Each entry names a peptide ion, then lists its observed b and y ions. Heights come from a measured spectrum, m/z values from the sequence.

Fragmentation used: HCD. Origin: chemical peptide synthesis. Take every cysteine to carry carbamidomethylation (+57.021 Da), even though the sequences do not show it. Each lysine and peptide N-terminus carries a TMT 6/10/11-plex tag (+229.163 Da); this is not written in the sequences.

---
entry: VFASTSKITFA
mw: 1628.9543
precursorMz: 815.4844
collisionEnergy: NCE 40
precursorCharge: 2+
mz_values: [329.24, 476.31, 547.34, 590.36, 634.38, 646.90, 697.43, 735.42, 822.46, 895.55, 1083.62, 1154.66, 1301.73]
intensity_values: [100, 58, 35, 52, 30, 25, 24, 11, 21, 11, 24, 11, 22]
label: ["b1", "b2", "b3", "b7^2", "b4", "b8^2", "b9^2", "b5", "b6", "y6", "y8", "y9", "y10"]

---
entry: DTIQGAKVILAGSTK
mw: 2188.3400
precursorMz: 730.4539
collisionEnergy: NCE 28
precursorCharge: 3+
mz_values: [345.20, 376.28, 446.24, 477.32, 559.33, 564.36, 586.86, 621.38, 636.39, 687.39, 687.96, 692.41, 692.93, 744.41, 749.47, 751.99, 784.99, 805.50, 813.50, 857.02, 918.58, 923.08, 1384.86]
intensity_values: [26, 73, 18, 12, 20, 11, 74, 58, 96, 21, 12, 77, 100, 8, 70, 22, 49, 69, 10, 6, 39, 33, 5]
label: ["b1", "y1", "b2", "y2", "b3", "y3", "b7^2", "y4", "b8^2", "b4", "y9^2", "y5", "b9^2", "b5", "b10^2", "y11^2", "b11^2", "y6", "b12^2", "b13^2", "y7", "y14^2", "b9"]

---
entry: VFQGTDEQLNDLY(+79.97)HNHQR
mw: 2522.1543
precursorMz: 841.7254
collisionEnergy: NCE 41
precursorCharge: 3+
mz_values: [175.12, 303.18, 329.24, 346.17, 440.24, 467.69, 476.31, 524.23, 554.28, 604.37, 661.39, 691.34, 762.43, 877.46, 934.37, 1006.50, 1047.45, 1134.56, 1162.48, 1276.52, 1476.72]
intensity_values: [42, 33, 80, 18, 40, 7, 83, 8, 50, 77, 47, 49, 28, 100, 17, 44, 17, 25, 14, 9, 4]
label: ["y1", "y2", "b1", "y5^2", "y3", "y6^2", "b2", "y7^2", "y4", "b3", "b4", "y5", "b5", "b6", "y6", "b7", "y7", "b8", "y8", "y9", "b11"]

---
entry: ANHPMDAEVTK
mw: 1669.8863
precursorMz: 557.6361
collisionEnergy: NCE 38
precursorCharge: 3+
mz_values: [276.66, 301.21, 325.18, 376.28, 390.70, 415.25, 448.22, 477.32, 483.74, 548.26, 552.31, 560.30, 576.39, 597.79, 705.43, 776.47, 891.50, 895.43, 1022.54, 1095.51, 1119.59]
intensity_values: [29, 9, 13, 29, 9, 50, 61, 67, 21, 18, 100, 3, 33, 1, 15, 13, 16, 2, 5, 1, 2]
label: ["b3^2", "b1", "b4^2", "y1", "b5^2", "b2", "b6^2", "y2", "b7^2", "b8^2", "b3", "y8^2", "y3", "b9^2", "y4", "y5", "y6", "b6", "y7", "b8", "y8"]